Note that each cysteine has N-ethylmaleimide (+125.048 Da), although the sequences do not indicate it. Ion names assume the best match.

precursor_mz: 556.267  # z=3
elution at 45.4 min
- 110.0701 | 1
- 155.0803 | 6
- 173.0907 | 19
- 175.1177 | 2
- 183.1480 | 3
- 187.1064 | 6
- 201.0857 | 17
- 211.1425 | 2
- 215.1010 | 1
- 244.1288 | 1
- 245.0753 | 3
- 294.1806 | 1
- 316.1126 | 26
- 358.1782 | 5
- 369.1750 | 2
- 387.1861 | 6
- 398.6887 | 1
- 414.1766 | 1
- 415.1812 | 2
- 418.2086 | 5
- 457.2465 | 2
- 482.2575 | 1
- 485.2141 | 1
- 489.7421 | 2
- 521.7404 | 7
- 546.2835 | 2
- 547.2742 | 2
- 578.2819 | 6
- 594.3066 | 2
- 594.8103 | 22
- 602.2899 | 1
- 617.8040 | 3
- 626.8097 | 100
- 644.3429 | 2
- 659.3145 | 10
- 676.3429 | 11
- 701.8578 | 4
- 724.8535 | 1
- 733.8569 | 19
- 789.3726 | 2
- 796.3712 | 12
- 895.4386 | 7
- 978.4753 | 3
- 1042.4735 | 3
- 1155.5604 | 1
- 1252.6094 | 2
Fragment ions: 175.1177 is y1 +R; 602.2899 is y4 +TYY; 659.3145 is y5 +G; 796.3712 is y6 +H; 398.6887 is y6^2; 895.4386 is y7 +V; 1042.4735 is y8 +M(ox); 521.7404 is y8^2; 1155.5604 is y9 +L; 578.2819 is y9^2; 1252.6094 is y10 +P; 626.8097 is y10^2; 676.3429 is y11^2 +V; 733.8569 is y12^2 +D; 201.0857 is b2 +AE; 316.1126 is b3 +D; 415.1812 is b4 +V; 978.4753 is y8-64; 489.7421 is y8-64^2; 546.2835 is y9-64^2; 594.8103 is y10-64^2; 617.8040 is y10-18^2; 644.3429 is y11-64^2; 701.8578 is y12-64^2; 724.8535 is y12-18^2; 789.3726 is y13-18^2; 173.0907 is a2; 387.1861 is a4; 183.1480 is int(PL-28); 187.1064 is int(DV-28); 211.1425 is int(PL); 215.1010 is int(DV); 245.0753 is int(ED); 358.1782 is int(PLM(ox)); 457.2465 is int(VPLM(ox)); 594.3066 is int(PLM(ox)VH); 110.0701 is imm(H)
Possible identities:
1) AEDVPLM(ox)VHGTYYR: confident
Modifications: oxidation on M7; Formula: C74H111N19O23S; Calculated mass: 1665.7821 Da; Share of listed intensity explained: 94%; Bonds covered: 10 of 13; Neutral mass: 1665.779 Da

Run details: The study covers Yarrowia lipolytica and Rhodotorula toruloides. Sample conditions: strain: IFO0880; material: cells; method: label-free data-dependent acquisition, Orbitrap Fusion Lumos. Digestion was done with trypsin. Which fragmentation method? HCD.